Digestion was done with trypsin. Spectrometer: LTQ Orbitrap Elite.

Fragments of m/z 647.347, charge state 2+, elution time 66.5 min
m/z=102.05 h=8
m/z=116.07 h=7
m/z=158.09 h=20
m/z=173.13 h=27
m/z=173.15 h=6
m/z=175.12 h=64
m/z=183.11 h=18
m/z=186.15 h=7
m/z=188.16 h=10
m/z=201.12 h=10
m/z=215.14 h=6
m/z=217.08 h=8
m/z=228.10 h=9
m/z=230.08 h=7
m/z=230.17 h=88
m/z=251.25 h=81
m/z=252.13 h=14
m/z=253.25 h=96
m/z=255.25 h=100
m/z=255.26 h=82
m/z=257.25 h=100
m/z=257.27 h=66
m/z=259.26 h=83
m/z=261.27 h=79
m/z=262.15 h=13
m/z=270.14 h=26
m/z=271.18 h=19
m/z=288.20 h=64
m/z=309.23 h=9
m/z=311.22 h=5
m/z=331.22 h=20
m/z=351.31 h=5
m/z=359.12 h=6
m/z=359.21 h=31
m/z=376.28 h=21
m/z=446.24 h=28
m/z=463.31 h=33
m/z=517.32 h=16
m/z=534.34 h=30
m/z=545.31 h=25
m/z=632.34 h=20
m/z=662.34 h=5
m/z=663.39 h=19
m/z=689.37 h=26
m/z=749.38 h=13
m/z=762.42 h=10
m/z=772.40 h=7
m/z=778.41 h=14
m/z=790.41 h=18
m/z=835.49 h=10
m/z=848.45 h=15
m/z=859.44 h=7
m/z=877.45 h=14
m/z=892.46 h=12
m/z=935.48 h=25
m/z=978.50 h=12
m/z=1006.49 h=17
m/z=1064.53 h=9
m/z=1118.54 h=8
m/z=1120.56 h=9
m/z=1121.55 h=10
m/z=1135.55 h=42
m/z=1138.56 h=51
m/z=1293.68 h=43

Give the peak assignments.
- y(1), 175.12
- y(2), 288.20
- y(6), 662.34
- y(7), 749.38
- y(8), 848.45
- y(9), 935.48
- b(1), 359.21
- b(2), 446.24
- b(3), 545.31
- b(4), 632.34
- b(5), 689.37
- b(6), 790.41
- b(7), 877.45
- b(8), 1006.49
- y(1)-NH3, 158.09
- y(2)-NH3, 271.18
- b(6)-H2O, 772.40
- b(7)-H2O, 859.44
- a(1), 331.22
- a(3), 517.32
- a(6), 762.42
- a(8), 978.50
- parent, 1293.68
- immonium E, 102.05
- intact tag, 230.17

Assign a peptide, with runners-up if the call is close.
(+229.16)-ESVSGTSELR
Confidence: 0.99
Alternative assignments: none close

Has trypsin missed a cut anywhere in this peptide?
No.

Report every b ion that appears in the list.
b1, b2, b3, b4, b5, b6, b7 and b8.